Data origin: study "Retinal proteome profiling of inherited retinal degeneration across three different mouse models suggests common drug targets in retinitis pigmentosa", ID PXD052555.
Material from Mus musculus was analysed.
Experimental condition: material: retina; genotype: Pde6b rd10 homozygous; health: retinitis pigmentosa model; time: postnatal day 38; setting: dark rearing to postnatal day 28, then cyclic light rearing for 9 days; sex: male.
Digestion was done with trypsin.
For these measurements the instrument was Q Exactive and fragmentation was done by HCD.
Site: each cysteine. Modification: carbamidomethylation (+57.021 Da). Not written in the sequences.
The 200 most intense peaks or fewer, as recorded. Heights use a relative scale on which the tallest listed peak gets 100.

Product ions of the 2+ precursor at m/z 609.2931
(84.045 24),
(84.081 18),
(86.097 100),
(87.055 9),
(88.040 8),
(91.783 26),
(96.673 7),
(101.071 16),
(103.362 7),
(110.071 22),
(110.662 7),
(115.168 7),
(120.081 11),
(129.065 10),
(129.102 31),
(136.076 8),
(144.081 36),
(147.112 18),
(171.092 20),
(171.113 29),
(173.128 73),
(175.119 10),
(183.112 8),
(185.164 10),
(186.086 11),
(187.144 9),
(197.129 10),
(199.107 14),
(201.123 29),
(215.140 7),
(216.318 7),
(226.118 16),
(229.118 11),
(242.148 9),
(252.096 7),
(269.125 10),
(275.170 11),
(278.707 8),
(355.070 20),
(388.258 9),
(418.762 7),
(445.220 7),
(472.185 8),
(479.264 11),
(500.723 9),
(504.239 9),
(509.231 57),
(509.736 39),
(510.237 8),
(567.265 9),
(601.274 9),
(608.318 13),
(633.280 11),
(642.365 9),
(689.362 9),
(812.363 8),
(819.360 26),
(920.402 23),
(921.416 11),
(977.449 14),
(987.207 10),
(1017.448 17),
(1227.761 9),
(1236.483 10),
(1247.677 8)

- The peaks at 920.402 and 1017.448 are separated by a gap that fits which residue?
  That is a gap of 97.046, so it matches proline (P) (residue mass 97.053).

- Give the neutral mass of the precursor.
  Computed: 1216.572 Da. Method: (m/z − 1.00728) × 2.

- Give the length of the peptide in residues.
  10 residues.

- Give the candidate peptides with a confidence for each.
  SLPTWENENK 99%

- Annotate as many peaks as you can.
  - 84.045: imm E-H2O
- 84.081: imm K-NH3
- 86.097: imm L/I
- 87.055: imm N
- 129.102: y1-H2O
- 147.112: y1
- 173.128: a2
- 183.112: b2-H2O
- 201.123: b2
- 500.723: y8-NH3 2+
- 504.239: y4
- 509.231: y8 2+
- 509.736: y8 2+ M+1
- 510.237: y8 2+ M+2
- 633.280: y5
- 819.360: y6
- 920.402: y7
- 1017.448: y8

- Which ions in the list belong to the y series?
  y1, y4, y5, y6, y7 and y8.

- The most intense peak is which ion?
  m/z 86.097 is labelled imm L/I, which refers to the immonium ion of leucine or isoleucine.

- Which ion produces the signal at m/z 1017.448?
  m/z 1017.448 = y8; the last 8 residues (PTWENENK), charge 1+.